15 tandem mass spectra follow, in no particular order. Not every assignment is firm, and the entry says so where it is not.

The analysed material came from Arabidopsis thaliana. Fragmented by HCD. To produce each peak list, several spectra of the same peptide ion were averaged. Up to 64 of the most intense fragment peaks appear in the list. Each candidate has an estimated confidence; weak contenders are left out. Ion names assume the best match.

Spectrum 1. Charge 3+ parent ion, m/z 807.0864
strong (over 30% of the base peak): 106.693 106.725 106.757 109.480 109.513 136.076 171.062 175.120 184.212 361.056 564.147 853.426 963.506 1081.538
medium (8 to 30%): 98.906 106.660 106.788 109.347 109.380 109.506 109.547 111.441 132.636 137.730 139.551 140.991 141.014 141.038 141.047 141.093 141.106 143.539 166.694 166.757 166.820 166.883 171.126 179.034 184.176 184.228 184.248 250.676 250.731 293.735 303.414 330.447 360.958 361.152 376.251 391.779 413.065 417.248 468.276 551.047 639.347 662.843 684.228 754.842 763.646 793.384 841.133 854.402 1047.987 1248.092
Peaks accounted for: y1 +R (175.12) | y3 +LE (417.25) | y7 (793.38) | y9 +GI (963.51) | b1 +(+304.21)-Y (468.28) | b3 +GN (639.35) | b5 +VD (853.43) | b7 +LD (1081.54) | Imm-Y (136.08)
Candidate: (+304.21)-YGNVDLDYVLGIGGFDLER, highly likely

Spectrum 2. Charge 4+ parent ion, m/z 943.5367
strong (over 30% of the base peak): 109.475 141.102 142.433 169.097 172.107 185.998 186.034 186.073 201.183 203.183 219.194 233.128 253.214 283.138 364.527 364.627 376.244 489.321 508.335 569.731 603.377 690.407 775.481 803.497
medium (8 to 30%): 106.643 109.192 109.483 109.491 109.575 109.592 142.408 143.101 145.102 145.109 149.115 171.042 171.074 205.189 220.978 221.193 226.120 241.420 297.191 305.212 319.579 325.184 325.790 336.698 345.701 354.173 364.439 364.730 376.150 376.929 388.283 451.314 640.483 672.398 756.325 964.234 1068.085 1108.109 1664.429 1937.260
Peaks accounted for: y1 +K(+304.21) (451.31) | y2 +G (508.34) | y5 +PAV (775.48) | b1 +(+304.21)-A (376.24) | b2 +L (489.32) | b3 +N (603.38) | b4 +S (690.41) | b5 +L (803.50) | b4-H2O (672.40) | cleaved tag (305.21)
Candidate: (+304.21)-ALNSLPYDSPGQAFVVFEK(+304.21)PAGVPAVGK(+304.21), highly likely

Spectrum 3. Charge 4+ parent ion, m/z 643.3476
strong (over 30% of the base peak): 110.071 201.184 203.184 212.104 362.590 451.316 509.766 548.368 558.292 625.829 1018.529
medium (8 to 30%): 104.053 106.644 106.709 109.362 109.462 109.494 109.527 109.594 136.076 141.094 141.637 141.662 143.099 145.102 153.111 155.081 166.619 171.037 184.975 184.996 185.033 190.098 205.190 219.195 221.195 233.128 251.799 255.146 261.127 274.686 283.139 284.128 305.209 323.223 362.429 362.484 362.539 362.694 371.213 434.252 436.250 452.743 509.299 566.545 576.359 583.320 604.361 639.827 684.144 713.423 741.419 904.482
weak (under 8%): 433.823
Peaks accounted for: y1 +K(+304.21) (451.32) | y2 +P (548.37) | y2++ (274.69) | b1 +(+304.21)-E (434.25) | b3 +GL (604.36) | b4 +H (741.42) | b4++ (371.21) | b5 +Y (904.48) | b5++ (452.74) | b6 +N (1018.53) | b6++ (509.77) | b7++ +P (558.29) | b8++ +Y (639.83) | a3 (576.36) | a4 (713.42) | int(PGG) (212.10) | int(PGGA) (283.14) | Imm-M (104.05) | Imm-H (110.07) | Imm-Y (136.08) | cleaved tag (305.21)
Candidate: (+304.21)-EGLHYNPYFPGGAIAMPK(+304.21), almost certain

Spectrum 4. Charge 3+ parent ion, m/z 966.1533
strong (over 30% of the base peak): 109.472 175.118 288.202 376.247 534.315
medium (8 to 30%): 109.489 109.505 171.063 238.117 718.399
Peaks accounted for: y1 +R (175.12) | y2 +I (288.20) | b1 +(+304.21)-A (376.25) | b3 +GT (534.32) | b5 +PS (718.40)
Candidate: (+304.21)-AGTPSPTGFVMNLQPSEAEAGFDIR, about even

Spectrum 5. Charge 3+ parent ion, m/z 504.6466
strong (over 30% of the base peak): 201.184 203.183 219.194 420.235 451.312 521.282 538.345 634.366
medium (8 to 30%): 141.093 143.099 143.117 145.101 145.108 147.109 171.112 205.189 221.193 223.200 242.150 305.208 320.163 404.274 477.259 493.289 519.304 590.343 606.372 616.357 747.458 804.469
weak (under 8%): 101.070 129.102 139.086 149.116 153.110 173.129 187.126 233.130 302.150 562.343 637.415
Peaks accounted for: y1 +K(+304.21) (451.31) | y2 +S (538.35) | y3 +V (637.42) | b1 +(+304.21)-D (420.24) | b2 +T (521.28) | b3 +I (634.37) | b5 +IG (804.47) | b3-H2O (616.36) | a2 (493.29) | a3 (606.37) | int(IG-CO) (143.12) | int(IG) (171.11) | int(IGA) (242.15) | cleaved tag (305.21)
Candidate: (+304.21)-DTIIGAVSK(+304.21), almost certain

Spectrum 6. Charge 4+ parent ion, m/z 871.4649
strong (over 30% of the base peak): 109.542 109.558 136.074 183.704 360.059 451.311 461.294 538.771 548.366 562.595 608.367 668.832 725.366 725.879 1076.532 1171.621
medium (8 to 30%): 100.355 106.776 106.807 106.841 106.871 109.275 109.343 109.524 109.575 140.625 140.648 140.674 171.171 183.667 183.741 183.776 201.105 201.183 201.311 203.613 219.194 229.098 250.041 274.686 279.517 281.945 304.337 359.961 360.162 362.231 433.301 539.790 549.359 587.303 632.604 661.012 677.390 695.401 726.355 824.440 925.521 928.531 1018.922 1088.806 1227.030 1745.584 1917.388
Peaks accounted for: y1 +K(+304.21) (451.31) | y2 +P (548.37) | y2++ (274.69) | b1 +(+304.21)-G (362.23) | b2 +V (461.29) | b3 +F (608.37) | b4 +S (695.40) | b8 (1171.62) | b4-H2O (677.39) | b5-H2O (824.44) | a2 (433.30) | Imm-Y (136.07)
Candidate: (+304.21)-GVFSFTLDPMYGEFVLTQENIEIPK(+304.21), highly likely

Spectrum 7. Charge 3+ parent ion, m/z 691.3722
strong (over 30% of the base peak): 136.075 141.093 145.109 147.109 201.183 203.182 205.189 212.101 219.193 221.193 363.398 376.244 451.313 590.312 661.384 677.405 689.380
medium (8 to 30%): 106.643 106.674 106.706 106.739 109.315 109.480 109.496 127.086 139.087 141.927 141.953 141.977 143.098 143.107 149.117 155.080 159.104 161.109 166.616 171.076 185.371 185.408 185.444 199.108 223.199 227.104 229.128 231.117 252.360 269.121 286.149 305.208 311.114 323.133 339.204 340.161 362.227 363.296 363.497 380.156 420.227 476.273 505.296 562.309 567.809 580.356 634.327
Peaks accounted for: y1 +K(+304.21) (451.31) | y2 +E (580.36) | y3 +P (677.41) | y3++ (339.20) | b1 +(+304.21)-G (362.23) | b2 +N (476.27) | b3 +N (590.31) | b4 +V (689.38) | a3 (562.31) | a4 (661.38) | int(GPN) (269.12) | int(PNQ) (340.16) | Imm-Y (136.08) | cleaved tag (305.21)
Candidate: (+304.21)-GNNVYGPNQFPEK(+304.21), almost certain

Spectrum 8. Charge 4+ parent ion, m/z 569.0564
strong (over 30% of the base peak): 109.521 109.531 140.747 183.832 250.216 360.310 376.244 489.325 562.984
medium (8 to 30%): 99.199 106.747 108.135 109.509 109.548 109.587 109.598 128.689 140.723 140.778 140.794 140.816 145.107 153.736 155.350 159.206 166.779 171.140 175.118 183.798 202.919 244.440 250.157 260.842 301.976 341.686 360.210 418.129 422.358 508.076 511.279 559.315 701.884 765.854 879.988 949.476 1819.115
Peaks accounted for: y1 +R (175.12) | y5 (559.32) | y18++ (949.48) | b1 +(+304.21)-A (376.24) | b2 +I (489.33)
Candidate: (+304.21)-AIVNSDLGVTPNNDGDVIR, about even

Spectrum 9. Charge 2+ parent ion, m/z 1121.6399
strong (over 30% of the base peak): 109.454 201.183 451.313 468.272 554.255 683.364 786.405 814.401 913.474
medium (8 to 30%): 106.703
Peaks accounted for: y1 +K(+304.21) (451.31) | b1 +(+304.21)-Y (468.27) | b4 +TGG (683.36) | b5 +M (814.40) | b6 +V (913.47) | a5 (786.41) | int(PDVNQ) (554.26)
Candidate: (+304.21)-YTGGMVPDVNQIIVK(+304.21), highly likely

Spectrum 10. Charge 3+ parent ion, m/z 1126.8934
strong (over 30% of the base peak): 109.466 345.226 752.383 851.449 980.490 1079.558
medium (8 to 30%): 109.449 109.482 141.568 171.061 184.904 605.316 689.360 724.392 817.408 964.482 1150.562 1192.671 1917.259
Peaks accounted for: y3 +AVR (345.23) | y7 (689.36) | y8 +Q (817.41) | y9 +F (964.48) | y10 +W (1150.56) | b3 +(+304.21)-NEG (605.32) | b4 +F (752.38) | b5 +V (851.45) | b6 +E (980.49) | b7 +V (1079.56) | b8 +L (1192.67) | a4 (724.39)
Candidate: (+304.21)-NEGFVEVLAAQQSPENPNWFQGTADAVR, highly likely

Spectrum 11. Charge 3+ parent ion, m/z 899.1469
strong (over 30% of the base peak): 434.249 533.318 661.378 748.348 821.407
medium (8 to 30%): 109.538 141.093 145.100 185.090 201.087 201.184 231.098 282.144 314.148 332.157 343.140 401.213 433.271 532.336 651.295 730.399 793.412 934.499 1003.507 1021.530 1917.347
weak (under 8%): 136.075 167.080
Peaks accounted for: y6 (651.30) | y7 +P (748.35) | b1 +(+304.21)-Q(+0.98) (434.25) | b2 +V (533.32) | b3 +Q (661.38) | b4 +C(+57.02) (821.41) | b5 +I (934.50) | b6 +S (1021.53) | y2-H2O (201.09) | b6-H2O (1003.51) | a4 (793.41) | int(PS-H2O) (167.08) | int(PS) (185.09) | int(TE) (231.10) | int(PPS) (282.14) | int(PSF-H2O) (314.15) | int(PSF) (332.16) | Imm-Y (136.08)
Candidate: (+304.21)-Q(+0.98)VQC(+57.02)ISFIAYK(+304.21)PPSFTEA, more likely than not / (+304.21)-QVQ(+0.98)C(+57.02)ISFIAYK(+304.21)PPSFTEA, less likely
The doubt is over which residue is modified.

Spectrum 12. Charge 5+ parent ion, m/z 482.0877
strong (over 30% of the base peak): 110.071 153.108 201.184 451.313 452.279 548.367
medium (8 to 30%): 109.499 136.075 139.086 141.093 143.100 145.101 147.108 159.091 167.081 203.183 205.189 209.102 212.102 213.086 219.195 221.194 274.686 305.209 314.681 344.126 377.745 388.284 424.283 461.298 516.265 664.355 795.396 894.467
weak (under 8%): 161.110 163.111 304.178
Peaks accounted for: y1 +K(+304.21) (451.31) | y2 +P (548.37) | y2++ (274.69) | b1 +(+304.21)-F (452.28) | b3 +PD (664.36) | b4 +M (795.40) | b5 +V (894.47) | b6++ +H (516.27) | a1 (424.28) | int(HA) (209.10) | int(PN) (212.10) | int(PD) (213.09) | int(PDM) (344.13) | Imm-H (110.07) | cleaved tag (305.21)
Candidate: (+304.21)-FPDMVHALK(+304.21)PNPK(+304.21), almost certain

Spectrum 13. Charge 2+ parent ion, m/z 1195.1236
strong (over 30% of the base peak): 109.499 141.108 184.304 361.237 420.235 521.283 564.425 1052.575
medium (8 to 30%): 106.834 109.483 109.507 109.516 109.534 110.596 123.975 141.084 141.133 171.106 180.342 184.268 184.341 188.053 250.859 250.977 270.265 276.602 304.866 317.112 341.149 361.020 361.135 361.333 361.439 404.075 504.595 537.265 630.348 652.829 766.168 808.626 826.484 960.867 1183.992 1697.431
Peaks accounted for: y7 (826.48) | y9 +PE (1052.58) | b1 +(+304.21)-D (420.24) | b2 +T (521.28)
Candidate: (+304.21)-DTITGETLSDPENPVVLER, about even

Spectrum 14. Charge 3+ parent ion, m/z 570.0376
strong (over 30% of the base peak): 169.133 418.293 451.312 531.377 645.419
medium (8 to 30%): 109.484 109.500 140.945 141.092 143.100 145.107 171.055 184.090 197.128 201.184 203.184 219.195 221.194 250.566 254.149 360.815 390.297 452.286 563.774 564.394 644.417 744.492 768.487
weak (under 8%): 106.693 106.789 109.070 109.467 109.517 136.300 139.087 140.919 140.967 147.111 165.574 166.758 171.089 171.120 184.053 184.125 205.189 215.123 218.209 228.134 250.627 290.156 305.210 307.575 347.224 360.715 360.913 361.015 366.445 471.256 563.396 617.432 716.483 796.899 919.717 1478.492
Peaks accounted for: y1 +K(+304.21) (451.31) | y2 +L (564.39) | y4 +GF (768.49) | b1 +(+304.21)-I (418.29) | b2 +L (531.38) | b3 +N (645.42) | b4 +V (744.49) | a1 (390.30) | a4 (716.48) | int(PVG) (254.15) | cleaved tag (305.21)
Candidate: (+304.21)-ILNVPVGFLK(+304.21), almost certain

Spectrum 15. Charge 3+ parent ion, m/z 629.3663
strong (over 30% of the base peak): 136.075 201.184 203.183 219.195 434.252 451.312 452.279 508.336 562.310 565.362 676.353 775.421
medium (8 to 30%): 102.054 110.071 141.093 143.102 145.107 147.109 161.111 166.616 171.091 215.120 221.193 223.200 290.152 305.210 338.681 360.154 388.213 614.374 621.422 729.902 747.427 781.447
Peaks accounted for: y1 +K(+304.21) (451.31) | y2 +G (508.34) | y3 +I (621.42) | b1 +(+304.21)-E (434.25) | b2 +Q (562.31) | b3 +N (676.35) | b4 +V (775.42) | a4 (747.43) | Imm-E (102.05) | cleaved tag (305.21)
Candidate: (+304.21)-EQNVFETLIGK(+304.21), almost certain